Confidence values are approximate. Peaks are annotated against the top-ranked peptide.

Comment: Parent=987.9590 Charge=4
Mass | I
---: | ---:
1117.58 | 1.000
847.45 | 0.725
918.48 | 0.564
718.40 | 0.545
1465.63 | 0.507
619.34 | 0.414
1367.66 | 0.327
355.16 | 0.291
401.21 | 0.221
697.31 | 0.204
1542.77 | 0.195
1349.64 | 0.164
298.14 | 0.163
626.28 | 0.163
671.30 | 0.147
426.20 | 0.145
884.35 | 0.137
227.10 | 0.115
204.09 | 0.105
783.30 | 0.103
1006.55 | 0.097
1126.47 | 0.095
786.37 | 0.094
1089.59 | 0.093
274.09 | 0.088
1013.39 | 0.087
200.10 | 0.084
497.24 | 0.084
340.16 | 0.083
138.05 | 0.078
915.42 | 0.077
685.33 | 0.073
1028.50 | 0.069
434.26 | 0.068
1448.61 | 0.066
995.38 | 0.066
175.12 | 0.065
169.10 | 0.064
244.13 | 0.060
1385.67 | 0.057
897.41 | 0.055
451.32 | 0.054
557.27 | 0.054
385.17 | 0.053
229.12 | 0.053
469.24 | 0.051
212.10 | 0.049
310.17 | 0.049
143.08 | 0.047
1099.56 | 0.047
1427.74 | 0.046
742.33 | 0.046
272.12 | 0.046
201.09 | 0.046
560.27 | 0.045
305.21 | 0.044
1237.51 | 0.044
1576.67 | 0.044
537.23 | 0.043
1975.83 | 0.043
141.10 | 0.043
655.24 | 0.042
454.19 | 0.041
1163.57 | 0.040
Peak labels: 175.12 [y1 +R], 401.21 [y3 +PE], 655.24 [y5 +SS[Phospho]], 783.30 [y7 +GA], 884.35 [y8 +T], 1013.39 [y9 +E], 1126.47 [y10 +L], 1465.63 [y13 +PNQ], 434.26 [b1 +[TMTpro]-E], 619.34 [b3 +GQ], 718.40 [b4 +V], 847.45 [b5 +E], 918.48 [b6 +A], 1117.58 [b8 +AQ], 1542.77 [b12], 557.27 [y5-H3PO4], 685.33 [y7-H3PO4], 786.37 [y8-H3PO4], 915.42 [y9-H3PO4], 995.38 [y9-H2O], 1028.50 [y10-H3PO4], 1237.51 [y11-NH3], 1367.66 [y13-H3PO4], 1448.61 [y13-NH3], 1576.67 [y14-NH3], 1099.56 [b8-H2O], 1089.59 [a8], 141.10 [int. AP-CO], 143.08 [int. AA], 169.10 [int. AP], 200.10 [int. AQ], 201.09 [int. EA], 212.10 [int. PN], 227.10 [int. PE], 229.12 [int. VE], 272.12 [int. EAA], 298.14 [int. EAP], 340.16 [int. QPN], 355.16 [int. QPE], 385.17 [int. PAES], 426.20 [int. AQPE], 497.24 [int. PEQAA], 626.28 [int. PEQAAE], 305.21 [whole tag]
Proposed peptide: [TMTpro]-EGQVEAAQPEQAAEAPAESSAQPNQLETGASS[Phospho]PER [favoured] or [TMTpro]-EGQVEAAQPEQAAEAPAESSAQPNQLETGAS[Phospho]SPER [outside chance]
From protein: Zinc finger and BTB domain containing 20 (Zbtb20, D4A1U1); Measured neutral mass: 3947.807 Da

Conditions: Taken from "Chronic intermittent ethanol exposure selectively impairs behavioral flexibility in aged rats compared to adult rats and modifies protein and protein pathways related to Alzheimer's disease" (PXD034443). The biological material was derived from Rattus norvegicus. Experimental condition: material: hippocampus; time: young adult (8 weeks old at start); extract: phosphopeptide enrichment; tmt mix: ethanol gavage and water gavage rats; fraction: 3. The peptides result from digestion with trypsin. Spectrometer: Q Exactive HF.